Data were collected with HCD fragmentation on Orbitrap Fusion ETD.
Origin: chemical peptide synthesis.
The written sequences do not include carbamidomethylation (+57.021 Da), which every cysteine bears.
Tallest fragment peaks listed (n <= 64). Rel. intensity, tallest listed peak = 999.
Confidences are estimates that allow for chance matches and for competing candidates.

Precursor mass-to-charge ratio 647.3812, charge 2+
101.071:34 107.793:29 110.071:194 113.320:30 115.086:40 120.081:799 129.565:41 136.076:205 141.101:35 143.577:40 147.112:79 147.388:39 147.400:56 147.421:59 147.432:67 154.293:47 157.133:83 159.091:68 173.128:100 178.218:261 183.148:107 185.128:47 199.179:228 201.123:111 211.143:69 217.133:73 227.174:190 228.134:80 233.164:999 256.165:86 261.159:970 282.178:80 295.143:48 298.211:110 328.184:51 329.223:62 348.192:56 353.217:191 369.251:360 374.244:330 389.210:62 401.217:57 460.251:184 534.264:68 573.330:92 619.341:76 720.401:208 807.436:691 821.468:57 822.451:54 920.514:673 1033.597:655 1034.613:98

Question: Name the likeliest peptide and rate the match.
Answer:
1. FIILSFLAQNK (prob. 99%)

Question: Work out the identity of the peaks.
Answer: 101.071 = imm(Q), 120.081 = imm(F), 147.112 = y1, 157.133 = internal-LA-CO, 173.128 = internal-LS-CO, 185.128 = internal-LA, 199.179 = internal-II-CO, 201.123 = internal-LS, 227.174 = internal-II, 233.164 = a2, 261.159 = b2, 348.192 = internal-LSF, 374.244 = b3, 389.210 = y3, 460.251 = y4, 573.330 = y5, 720.401 = y6, 807.436 = y7, 920.514 = y8, 1033.597 = b9, 1034.613 = b9 isotope

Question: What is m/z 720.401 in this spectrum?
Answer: Ion y6 is the peak at m/z 720.401: the last 6 residues (FLAQNK), charge 1+.

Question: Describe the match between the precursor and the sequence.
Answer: Compared with the calculated m/z (647.3819), the error amounts to -1.1 ppm.

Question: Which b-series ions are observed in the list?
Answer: b2, b3 and b9.

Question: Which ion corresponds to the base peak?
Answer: m/z 233.164: a2, the first 2 residues (FI), charge 1+, minus CO.